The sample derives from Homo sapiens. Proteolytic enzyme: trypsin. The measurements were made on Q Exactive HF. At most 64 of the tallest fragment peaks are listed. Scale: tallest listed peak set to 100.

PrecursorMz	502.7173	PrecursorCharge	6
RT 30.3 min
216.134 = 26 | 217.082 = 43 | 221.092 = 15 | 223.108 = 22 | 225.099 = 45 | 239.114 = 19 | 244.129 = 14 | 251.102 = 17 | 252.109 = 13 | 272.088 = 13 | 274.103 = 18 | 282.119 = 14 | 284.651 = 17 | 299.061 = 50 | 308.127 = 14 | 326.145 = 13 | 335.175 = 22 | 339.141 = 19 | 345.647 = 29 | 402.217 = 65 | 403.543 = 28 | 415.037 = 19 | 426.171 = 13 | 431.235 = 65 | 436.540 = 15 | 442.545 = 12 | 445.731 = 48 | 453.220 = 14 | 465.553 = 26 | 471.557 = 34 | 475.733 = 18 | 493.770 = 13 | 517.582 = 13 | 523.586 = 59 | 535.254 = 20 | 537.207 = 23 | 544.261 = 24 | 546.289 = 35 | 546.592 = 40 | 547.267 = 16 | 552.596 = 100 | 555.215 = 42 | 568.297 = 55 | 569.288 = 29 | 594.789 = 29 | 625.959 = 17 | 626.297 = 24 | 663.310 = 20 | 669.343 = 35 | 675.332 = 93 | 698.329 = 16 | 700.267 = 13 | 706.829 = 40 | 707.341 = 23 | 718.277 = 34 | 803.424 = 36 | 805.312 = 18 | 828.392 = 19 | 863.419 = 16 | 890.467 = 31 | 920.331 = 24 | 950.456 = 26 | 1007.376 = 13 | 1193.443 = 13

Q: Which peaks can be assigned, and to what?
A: [(217.082, "int. SE"), (221.092, "int. GY"), (223.108, "int. YS-28"), (225.099, "int. HS"), (239.114, "int. HT"), (244.129, "int. SGV"), (251.102, "int. YS"), (274.103, "int. SEG"), (282.119, "int. SGH"), (284.651, "y5^2"), (326.145, "int. SHT"), (335.175, "y6^2"), (339.141, "b4"), (426.171, "b5"), (431.235, "y4"), (442.545, "y12^3"), (471.557, "y13^3"), (475.733, "y9^2"), (523.586, "y15^3"), (535.254, "y10-18^2"), (537.207, "b6-18"), (544.261, "y10^2"), (552.596, "y16^3"), (555.215, "b6"), (568.297, "y5"), (594.789, "y11^2"), (625.959, "y18^3"), (626.297, "y18^3 isotope"), (663.310, "y12^2"), (669.343, "y6"), (700.267, "b7-18"), (706.829, "y13^2"), (718.277, "b7"), (805.312, "b8"), (828.392, "y16^2"), (863.419, "y8"), (920.331, "b9"), (950.456, "y9"), (1007.376, "b10"), (1193.443, "b12")]

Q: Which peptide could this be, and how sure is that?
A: GSGHSEYSDSEGYSGVSHTHSGHTHGQAR, confident, 99%